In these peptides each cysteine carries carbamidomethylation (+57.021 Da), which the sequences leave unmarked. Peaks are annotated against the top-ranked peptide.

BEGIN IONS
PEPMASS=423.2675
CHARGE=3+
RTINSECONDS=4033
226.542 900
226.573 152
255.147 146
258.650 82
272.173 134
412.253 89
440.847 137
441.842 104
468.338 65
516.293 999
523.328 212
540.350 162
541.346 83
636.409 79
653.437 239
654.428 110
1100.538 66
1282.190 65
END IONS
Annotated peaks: 272.17: y2 +PR | 516.29: y4 +PF | 258.65: y4²⁺ | 540.35: b5 | 653.44: b6 +L | 255.15: y2-NH3 | 523.33: b5-NH3 | 636.41: b6-NH3 | 412.25: int. LALN
Leading candidate: KLALNLVPFPR [0.90]
PTMs: none
Elemental formula: C61H102N16O13
Monoisotopic mass: 1266.7812 Da
Error: -0.4 ppm
Matched intensity: 56%
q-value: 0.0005
Neutral mass: 1266.781 Da

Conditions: Species sampled: Fomitopsis pinicola. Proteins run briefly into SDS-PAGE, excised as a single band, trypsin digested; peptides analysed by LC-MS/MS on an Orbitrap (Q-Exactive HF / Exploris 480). Proteins were proteolysed with trypsin. The peptides were measured on Orbitrap Exploris 480.